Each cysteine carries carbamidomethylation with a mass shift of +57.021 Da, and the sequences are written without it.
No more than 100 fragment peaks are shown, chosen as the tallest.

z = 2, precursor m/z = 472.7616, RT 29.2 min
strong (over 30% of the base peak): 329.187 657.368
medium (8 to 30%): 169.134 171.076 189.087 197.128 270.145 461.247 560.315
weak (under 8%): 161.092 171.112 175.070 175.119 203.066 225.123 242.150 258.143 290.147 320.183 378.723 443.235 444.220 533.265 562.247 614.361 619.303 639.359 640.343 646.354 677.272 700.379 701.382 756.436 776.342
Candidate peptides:
#1 STVPVGTQR (confidence 99%)
PTMs: none
Formula: C39H69N13O14
Calculated mass: 943.5087 Da
Mass error: -0.0 ppm
Bonds covered: 5 of 8
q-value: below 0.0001
From protein: UDP-glucose 6-dehydrogenase (nsd, O66443)
Species: Aquifex aeolicus
Stretches of unproven order: S1-T2, G6-Q8
Fragment assignments:
a2: 161.092
VP-CO internal: 169.134
b2-H2O: 171.076
y1: 175.119
b2: 189.087
VP internal: 197.128
VGT internal: 258.143
b3-H2O: 270.145
y6-H2O++: 320.183
y6++: 329.187
y7++: 378.723
y4-H2O: 443.235
y4-NH3: 444.220
y4: 461.247
y5: 560.315
y6-H2O: 639.359
y6-NH3: 640.343
y6: 657.368
y7: 756.436

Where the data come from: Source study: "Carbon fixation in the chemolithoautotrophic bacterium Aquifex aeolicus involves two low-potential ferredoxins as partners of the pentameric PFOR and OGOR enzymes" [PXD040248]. Sample: Aquifex aeolicus. Experimental condition: strain: VF5; material: cells; medium: SME mineral medium with thiosulfate under H2/CO2; time: late exponential phase; extract: total protein extract (5% SDS), S-Trap digestion. The proteins underwent trypsin digestion. The instrument in this experiment was Q Exactive; ions were fragmented by HCD.